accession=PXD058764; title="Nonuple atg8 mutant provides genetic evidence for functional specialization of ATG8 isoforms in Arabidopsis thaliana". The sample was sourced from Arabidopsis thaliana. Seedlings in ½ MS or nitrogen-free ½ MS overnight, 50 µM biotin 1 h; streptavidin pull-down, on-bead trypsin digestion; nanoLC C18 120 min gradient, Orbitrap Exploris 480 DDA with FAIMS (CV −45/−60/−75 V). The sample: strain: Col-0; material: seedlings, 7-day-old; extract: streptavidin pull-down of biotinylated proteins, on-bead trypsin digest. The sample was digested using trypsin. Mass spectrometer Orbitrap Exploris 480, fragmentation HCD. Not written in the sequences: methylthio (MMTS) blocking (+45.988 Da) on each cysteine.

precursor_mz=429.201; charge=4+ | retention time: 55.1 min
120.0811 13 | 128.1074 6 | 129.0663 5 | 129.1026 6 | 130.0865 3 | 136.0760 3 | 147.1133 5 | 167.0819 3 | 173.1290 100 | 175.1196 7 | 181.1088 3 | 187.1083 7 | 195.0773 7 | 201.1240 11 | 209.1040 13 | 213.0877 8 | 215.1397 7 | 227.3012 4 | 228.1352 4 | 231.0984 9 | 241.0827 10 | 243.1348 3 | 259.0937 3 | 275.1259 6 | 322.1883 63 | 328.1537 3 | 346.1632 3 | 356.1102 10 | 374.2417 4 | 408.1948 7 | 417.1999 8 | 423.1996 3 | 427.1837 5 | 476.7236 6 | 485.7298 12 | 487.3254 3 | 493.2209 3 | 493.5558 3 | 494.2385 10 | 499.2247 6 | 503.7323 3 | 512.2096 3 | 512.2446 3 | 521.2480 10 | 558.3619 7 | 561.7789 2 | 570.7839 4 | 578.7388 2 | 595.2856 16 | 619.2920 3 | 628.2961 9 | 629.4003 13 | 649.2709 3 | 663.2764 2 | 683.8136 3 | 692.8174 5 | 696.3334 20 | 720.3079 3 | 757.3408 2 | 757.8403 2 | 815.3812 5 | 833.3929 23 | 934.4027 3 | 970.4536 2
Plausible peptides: {"SLEEDVAHHTTGDFR": "99%"}
PTMs: none | Molecular formula: C72H108N22O27 | Theoretical neutral mass: 1712.7754 Da | Backbone bonds with an ion: 12 of 14 | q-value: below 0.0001 | Precursor neutral mass: 1712.775 Da | Residues the ladder does not order: S1-L2, G12-D13
Ion assignments:
175.1196 y1
322.1883 y2
494.2385 y4
595.2856 y5
696.3334 y6
833.3929 y7
417.1999 y7++
970.4536 y8
485.7298 y8++
521.2480 y9++
570.7839 y10++
628.2961 y11++
692.8174 y12++
757.3408 y13++
201.1240 b2
815.3812 y7-H2O
408.1948 y7-H2O++
476.7236 y8-H2O++
512.2446 y9-H2O++
561.7789 y10-H2O++
619.2920 y11-H2O++
683.8136 y12-H2O++
173.1290 a2
181.1088 AH-CO internal
209.1040 AH internal
215.1397 LE-CO internal
231.0984 EE-CO internal
241.0827 EE-H2O internal
243.1348 LE internal
259.0937 EE internal
275.1259 HH internal
346.1632 AHH internal
423.1996 DVAH internal
120.0811 imm F
757.8403 y13++ iso1